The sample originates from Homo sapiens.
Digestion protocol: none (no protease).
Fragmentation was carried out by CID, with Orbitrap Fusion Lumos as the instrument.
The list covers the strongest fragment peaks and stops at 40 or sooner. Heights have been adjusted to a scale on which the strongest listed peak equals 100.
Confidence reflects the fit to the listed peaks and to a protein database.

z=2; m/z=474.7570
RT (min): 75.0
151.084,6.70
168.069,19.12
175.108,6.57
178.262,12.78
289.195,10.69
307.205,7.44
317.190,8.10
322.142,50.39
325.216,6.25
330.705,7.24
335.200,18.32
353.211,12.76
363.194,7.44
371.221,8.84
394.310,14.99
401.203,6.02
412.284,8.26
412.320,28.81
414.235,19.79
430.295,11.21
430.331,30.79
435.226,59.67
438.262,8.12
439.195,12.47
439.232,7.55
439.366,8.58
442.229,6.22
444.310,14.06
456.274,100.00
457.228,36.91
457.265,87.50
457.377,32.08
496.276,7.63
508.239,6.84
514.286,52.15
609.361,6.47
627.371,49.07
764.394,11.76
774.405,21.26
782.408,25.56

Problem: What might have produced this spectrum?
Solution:
1) LATDILM[Oxidation]GV (near certain, 99%)

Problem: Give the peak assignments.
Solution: [(435.226, "y4"), (514.286, "b5"), (322.142, "y3"), (627.371, "b6"), (774.405, "b7"), (496.276, "b5-H2O"), (175.108, "y2"), (609.361, "b6-H2O"), (401.203, "b4")]

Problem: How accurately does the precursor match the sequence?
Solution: Computed m/z 474.7572, giving -0.3 ppm error.

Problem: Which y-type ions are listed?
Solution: y2, y3 and y4.

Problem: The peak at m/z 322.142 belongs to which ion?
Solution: The ion y3 accounts for m/z 322.142: the last 3 residues (MGV), charge 1+.

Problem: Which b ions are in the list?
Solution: b4, b5, b6 and b7.